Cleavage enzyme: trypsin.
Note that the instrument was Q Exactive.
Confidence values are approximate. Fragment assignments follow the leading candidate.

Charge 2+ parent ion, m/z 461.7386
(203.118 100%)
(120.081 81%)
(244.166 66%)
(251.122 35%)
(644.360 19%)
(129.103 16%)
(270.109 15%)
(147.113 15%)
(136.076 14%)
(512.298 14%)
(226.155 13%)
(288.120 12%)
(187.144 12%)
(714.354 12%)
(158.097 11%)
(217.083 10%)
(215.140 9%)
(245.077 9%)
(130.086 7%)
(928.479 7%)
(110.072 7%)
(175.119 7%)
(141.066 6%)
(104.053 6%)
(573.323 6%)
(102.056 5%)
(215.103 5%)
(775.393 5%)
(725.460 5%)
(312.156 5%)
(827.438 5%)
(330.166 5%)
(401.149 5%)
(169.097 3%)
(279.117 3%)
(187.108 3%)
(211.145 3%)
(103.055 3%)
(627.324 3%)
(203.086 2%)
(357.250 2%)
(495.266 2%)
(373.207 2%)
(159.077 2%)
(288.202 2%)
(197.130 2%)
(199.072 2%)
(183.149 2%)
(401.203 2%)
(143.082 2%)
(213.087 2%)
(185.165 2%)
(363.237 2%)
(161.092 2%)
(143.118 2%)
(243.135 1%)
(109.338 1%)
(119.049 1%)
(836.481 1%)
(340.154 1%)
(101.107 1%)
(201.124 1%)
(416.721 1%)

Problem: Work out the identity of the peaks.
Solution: [(147.113, "y1 +K"), (244.166, "y2 +P"), (357.250, "y3 +L"), (573.323, "y5 +SE"), (644.360, "y6 +A"), (775.393, "y7 +M"), (279.117, "b2 +FM"), (129.103, "y1-H2O"), (130.086, "y1-NH3"), (226.155, "y2-H2O"), (251.122, "a2"), (141.066, "internal AS-H2O"), (159.077, "internal AS"), (183.149, "internal LP-CO"), (199.072, "internal SE-H2O"), (203.086, "internal MA"), (211.145, "internal LP"), (215.140, "internal EL-CO"), (217.083, "internal SE"), (243.135, "internal EL"), (270.109, "internal ASE-H2O"), (288.120, "internal ASE"), (312.156, "internal SEL-H2O"), (330.166, "internal SEL"), (401.203, "internal ASEL"), (101.107, "imm K"), (102.056, "imm E"), (104.053, "imm M"), (120.081, "imm F")]

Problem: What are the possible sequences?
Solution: FMASELPK
Est. probability: 0.99

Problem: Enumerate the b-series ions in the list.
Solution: b2.